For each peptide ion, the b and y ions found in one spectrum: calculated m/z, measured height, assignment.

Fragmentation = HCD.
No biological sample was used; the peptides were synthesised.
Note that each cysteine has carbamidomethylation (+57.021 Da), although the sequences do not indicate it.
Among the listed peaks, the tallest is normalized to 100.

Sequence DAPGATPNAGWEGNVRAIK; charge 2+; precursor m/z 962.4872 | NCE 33
147.113 3 y1
341.146 4 b4
412.183 3 b5
487.335 4 y4
513.230 5 b6
586.404 3 y5
600.828 3 y11^2+
657.849 2 y12^2+
706.376 33 y13^2+
756.900 8 y14^2+
757.468 16 y7
820.929 3 y16^2+
869.455 43 y17^2+
886.510 11 y8
904.974 6 y18^2+
1072.590 9 y9
1129.611 29 y10
1200.648 12 y11
1314.691 7 y12
1411.744 100 y13
1512.792 16 y14
1640.850 6 y16

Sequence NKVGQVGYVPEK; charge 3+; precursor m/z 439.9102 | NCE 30
147.113 12 y1
187.108 2 y3^2+
236.642 1 y4^2+
243.145 1 b2
264.150 2 b5^2+
276.155 6 y2
342.214 10 b3
373.208 100 y3
399.235 5 b4
472.277 19 y4
527.294 39 b5
626.362 2 b6
635.340 8 y5
683.383 7 b7
692.361 34 y6
791.430 7 y7
846.447 3 b8

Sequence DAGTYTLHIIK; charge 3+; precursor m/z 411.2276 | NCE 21
147.113 9 y1
187.071 29 b2
244.093 4 b3
255.674 2 y4^2+
260.197 5 y2
345.140 1 b4
362.739 4 y6^2+
373.281 4 y3
444.271 30 y7^2+
494.795 14 y8^2+
510.340 10 y4
523.306 100 y9^2+
558.824 16 y10^2+
623.424 9 y5
724.472 16 y6
887.535 10 y7

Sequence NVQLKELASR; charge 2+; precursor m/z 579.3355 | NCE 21
175.119 7 y1
214.119 39 b2
262.151 9 y2
333.188 13 y3
342.177 49 b3
446.272 24 y4
455.261 34 b4
472.780 100 y8^2+
522.314 33 y9^2+
575.315 58 y5
583.356 9 b5
703.410 50 y6
712.399 16 b6
816.494 52 y7
825.483 8 b7
896.520 5 b8
944.552 54 y8

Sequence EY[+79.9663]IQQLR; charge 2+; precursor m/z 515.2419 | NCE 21
175.119 33 y1
288.203 53 y2
329.206 2 y5^2+
373.080 20 b2
416.262 100 y3
486.164 9 b3
544.320 81 y4
614.222 5 b4
657.404 44 y5
742.281 3 b5
855.365 3 b6
900.434 5 y6

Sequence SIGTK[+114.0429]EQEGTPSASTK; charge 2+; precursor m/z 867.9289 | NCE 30
147.113 10 y1
201.123 8 b2
248.160 10 y2
258.145 7 b3
335.193 22 y3
359.193 6 b4
406.230 9 y4
493.262 7 y5
590.314 100 y6
601.330 9 b5
688.836 33 y12^2+
691.362 10 y7
730.373 17 b6
739.360 18 y13^2+
748.384 45 y8
767.871 74 y14^2+
824.413 8 y15^2+
858.432 7 b7
877.426 28 y9
987.474 14 b8
1005.485 28 y10
1134.527 52 y11
1145.543 19 b10
1376.665 11 y12
1534.734 9 y14